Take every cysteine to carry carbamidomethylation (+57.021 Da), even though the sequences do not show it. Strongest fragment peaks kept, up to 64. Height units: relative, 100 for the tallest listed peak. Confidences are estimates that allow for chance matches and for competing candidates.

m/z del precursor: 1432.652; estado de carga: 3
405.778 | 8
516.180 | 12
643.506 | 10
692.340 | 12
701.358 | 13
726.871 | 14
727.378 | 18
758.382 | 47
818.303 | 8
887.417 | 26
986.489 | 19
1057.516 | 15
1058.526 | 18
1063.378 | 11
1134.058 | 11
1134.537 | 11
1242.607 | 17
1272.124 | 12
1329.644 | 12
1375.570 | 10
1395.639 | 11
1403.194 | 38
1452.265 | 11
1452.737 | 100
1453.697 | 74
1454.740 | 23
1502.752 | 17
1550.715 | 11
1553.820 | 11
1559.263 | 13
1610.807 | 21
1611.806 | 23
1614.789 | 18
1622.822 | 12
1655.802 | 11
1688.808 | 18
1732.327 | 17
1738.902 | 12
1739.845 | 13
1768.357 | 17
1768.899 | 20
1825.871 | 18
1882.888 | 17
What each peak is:
1452.74,y14
758.38,y7
887.42,y8
1611.81,y16 iso1
1610.81,y16
986.49,y9
1058.53,y10 iso1
727.38,y14++ iso1
1242.61,y12
1057.52,y10
726.87,y14++
1739.85,y32++
701.36,y6
1622.82,y30++
1738.90,y17
1553.82,y15
818.30,b7
Ranked matches:
1) EMQENDASM[+15.9949]QNVVFDYLHATAFQGTPLGQAVEGPSENVR (75%)
2) EM[+15.9949]QENDASMQNVVFDYLHATAFQGTPLGQAVEGPSENVR (10%)

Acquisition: This sample is of Cricetulus griseus origin. Recorded for this sample: strain: CHO-K1 (monoclonal antibody producing); material: cells; medium: SFM-II; treatment: temperature shift to 31 °C. Digested with trypsin. MS2 spectra: HCD, acquired on Orbitrap Eclipse.